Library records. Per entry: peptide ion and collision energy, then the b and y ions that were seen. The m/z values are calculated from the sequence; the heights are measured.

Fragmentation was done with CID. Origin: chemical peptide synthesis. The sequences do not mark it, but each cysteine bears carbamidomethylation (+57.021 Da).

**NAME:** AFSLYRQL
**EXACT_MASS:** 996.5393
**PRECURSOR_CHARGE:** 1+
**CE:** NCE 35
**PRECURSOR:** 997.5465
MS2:
(306.145, 149) b3|(416.262, 597) y3|(419.229, 298) b4|(579.325, 448) y4|(582.292, 597) b5|(692.409, 1045) y5|(738.393, 10000) b6|(779.441, 746) y6|
(866.452, 3879) b7|(926.509, 448) y7

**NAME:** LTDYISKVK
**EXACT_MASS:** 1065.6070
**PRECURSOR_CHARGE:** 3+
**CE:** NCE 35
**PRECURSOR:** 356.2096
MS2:
(147.113, 300) y1|(187.642, 100) y3(2+)|(215.139, 1300) b2|(231.158, 200) y4(2+)|(246.181, 100) y2|(287.700, 100) y5(2+)|(330.166, 300) b3|(369.231, 800) y6(2+)|
(374.276, 100) y3|(426.745, 7598) y7(2+)|(461.308, 1500) y4|(477.269, 10000) y8(2+)|(493.229, 600) b4|(574.392, 400) y5|(737.456, 200) y6

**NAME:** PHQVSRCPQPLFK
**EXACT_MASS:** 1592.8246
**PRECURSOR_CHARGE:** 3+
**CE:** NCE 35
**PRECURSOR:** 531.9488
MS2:
(235.119, 2600) b2|(294.181, 400) y2|(353.193, 100) b6(2+)|(363.178, 300) b3|(365.218, 100) y6(2+)|(433.208, 200) b7(2+)|(445.234, 300) y7(2+)|(462.246, 200) b4|
(504.318, 900) y4|(523.284, 2100) y8(2+)|(545.764, 800) b9(2+)|(566.800, 800) y9(2+)|(594.291, 300) b10(2+)|(616.334, 2300) y10(2+)|(632.377, 100) y5|(650.833, 700) b11(2+)|
(680.364, 10000) y11(2+)|(724.367, 1300) b12(2+)|(729.429, 300) y6|(748.893, 1700) y12(2+)|(889.460, 100) y7

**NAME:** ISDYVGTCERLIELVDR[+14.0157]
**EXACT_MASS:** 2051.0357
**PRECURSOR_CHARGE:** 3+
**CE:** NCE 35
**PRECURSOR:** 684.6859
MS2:
(201.123, 100) b2|(316.150, 400) b3|(403.230, 400) y3|(479.214, 400) b4|(514.317, 300) y8(2+)|(516.314, 500) y4|(578.282, 1400) b5|(578.838, 500) y9(2+)|
(591.266, 300) b10(2+)|(635.304, 200) b6|(645.357, 1400) y5|(647.808, 1000) b11(2+)|(658.853, 500) y10(2+)|(704.350, 600) b12(2+)|(709.377, 1000) y11(2+)|(737.888, 10000) y12(2+)|
(758.441, 500) y6|(768.872, 300) b13(2+)|(787.422, 4399) y13(2+)|(825.414, 400) b14(2+)|(868.954, 1700) y14(2+)|(871.525, 200) y7|(874.948, 100) b15(2+)|(896.382, 100) b8|
(926.467, 6001) y15(2+)|(932.461, 100) b16(2+)|(969.983, 3301) y16(2+)|(1294.610, 100) b11

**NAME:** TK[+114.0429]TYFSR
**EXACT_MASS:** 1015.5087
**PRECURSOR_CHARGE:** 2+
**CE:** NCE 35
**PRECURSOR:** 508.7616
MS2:
(175.119, 200) y1|(262.151, 700) y2|(344.193, 2800) b2|(409.219, 1300) y3|(445.241, 1000) b3|(458.238, 1100) y6(2+)|(572.283, 2200) y4|(608.304, 300) b4|
(673.330, 10000) y5|(755.372, 1200) b5|(842.404, 200) b6

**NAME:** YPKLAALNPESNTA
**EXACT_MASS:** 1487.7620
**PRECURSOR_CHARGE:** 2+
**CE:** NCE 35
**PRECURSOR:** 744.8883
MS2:
(261.123, 100) b2|(305.146, 100) y3|(389.218, 300) b3|(392.178, 200) y4|(484.782, 300) b9(2+)|(502.302, 900) b4|(521.220, 100) y5|(549.303, 400) b10(2+)|
(573.340, 2300) b5|(592.819, 600) b11(2+)|(614.830, 300) y12(2+)|(618.273, 8301) y6|(644.377, 2100) b6|(649.841, 6001) b12(2+)|(663.357, 1400) y13(2+)|(700.364, 6401) b13(2+)|
(732.316, 3201) y7|(757.461, 6099) b7|(845.400, 700) y8|(871.504, 10000) b8|(916.437, 1600) y9|(968.556, 300) b9|(987.474, 700) y10|(1097.599, 2200) b10|
(1100.558, 500) y11|(1184.631, 1300) b11|(1228.653, 300) y12|(1298.674, 700) b12

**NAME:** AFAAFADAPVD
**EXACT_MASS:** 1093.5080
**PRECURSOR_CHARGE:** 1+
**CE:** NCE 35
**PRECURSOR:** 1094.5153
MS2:
(330.166, 100) y3|(361.187, 200) b4|(401.203, 200) y4|(508.255, 300) b5|(579.293, 1100) b6|(587.267, 200) y6|(694.320, 1700) b7|(734.336, 400) y7|
(765.357, 10000) b8|(805.373, 200) y8|(862.409, 300) b9|(961.478, 2400) b10